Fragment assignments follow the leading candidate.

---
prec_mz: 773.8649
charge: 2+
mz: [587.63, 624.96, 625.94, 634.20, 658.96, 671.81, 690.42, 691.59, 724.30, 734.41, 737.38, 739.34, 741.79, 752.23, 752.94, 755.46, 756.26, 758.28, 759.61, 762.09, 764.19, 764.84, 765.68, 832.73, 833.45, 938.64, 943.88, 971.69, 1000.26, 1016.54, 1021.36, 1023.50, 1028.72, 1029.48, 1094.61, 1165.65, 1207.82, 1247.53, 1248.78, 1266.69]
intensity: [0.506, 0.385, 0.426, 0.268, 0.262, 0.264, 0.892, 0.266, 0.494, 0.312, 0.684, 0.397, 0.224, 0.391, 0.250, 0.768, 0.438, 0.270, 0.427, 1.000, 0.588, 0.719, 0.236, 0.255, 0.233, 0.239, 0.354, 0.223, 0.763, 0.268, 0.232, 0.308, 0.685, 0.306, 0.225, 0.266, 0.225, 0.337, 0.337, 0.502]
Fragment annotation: y7 737.38, y13 1247.53, b8 739.34, b11 1023.50, b12 1094.61, b13 1165.65, b14 1266.69, precursor-H2O 2+ 764.84
Sequence: ADLPDGGLANVAATMM, probability 99%
Modifications: none; Precursor mass error: -0.9 ppm; Bond coverage: 7 of 15; Species: Ceratopteris richardii; Neutral mass: 1545.715 Da; Peptide ends: one end was not made by the enzyme; Order not fixed by the main ion series: A1-L3, P4-L8, N10-V11

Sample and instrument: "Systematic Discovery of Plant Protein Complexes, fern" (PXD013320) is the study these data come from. Source organism: Ceratopteris richardii. Sample conditions: run type: fraction series; material: frond extract; extract: native extract, size exclusion chromatography. Protein digestion was performed with trypsin. The instrument in this experiment was Orbitrap Fusion. Fragment tolerance: 0.5 m/z.